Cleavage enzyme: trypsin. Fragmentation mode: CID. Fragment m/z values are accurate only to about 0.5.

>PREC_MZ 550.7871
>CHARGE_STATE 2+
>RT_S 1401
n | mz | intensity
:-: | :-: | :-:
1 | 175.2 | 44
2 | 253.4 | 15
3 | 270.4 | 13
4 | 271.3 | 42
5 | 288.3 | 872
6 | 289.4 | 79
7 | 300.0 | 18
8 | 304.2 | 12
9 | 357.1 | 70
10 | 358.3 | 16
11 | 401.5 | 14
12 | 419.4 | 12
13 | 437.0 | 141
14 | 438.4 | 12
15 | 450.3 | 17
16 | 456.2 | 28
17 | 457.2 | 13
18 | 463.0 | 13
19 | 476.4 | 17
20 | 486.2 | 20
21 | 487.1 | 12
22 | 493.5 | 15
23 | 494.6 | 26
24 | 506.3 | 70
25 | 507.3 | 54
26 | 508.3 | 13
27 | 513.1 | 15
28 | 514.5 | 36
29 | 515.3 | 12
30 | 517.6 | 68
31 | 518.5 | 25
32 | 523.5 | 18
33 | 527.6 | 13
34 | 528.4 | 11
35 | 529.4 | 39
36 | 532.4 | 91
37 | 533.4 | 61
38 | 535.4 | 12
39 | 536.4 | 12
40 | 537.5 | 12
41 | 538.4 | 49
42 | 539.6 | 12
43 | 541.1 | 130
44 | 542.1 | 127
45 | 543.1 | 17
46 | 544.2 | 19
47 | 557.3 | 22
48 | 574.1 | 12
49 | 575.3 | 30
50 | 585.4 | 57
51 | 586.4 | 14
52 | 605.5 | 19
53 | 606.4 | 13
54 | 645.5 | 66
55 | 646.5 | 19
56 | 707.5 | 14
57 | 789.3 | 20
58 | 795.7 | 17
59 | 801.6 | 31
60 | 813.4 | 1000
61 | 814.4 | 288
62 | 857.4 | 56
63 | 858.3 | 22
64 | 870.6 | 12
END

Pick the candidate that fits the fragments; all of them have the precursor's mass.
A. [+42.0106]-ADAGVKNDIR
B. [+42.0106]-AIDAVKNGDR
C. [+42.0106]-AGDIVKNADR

Best fit: A
Matched b and y ions: 12 for A, 2 for B and 2 for C.

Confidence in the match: confident, 99%
Fragment ions: y1 (175.2) | y2-NH3 (271.3) | y2 (288.3) | b4 (357.1) | b4 13C (358.3) | y8++ (437.0) | b5 (456.2) | y9++ (494.6) | y5 (645.5) | y5 13C (646.5) | y7 (801.6) | b8 (813.4) | b8 13C (814.4)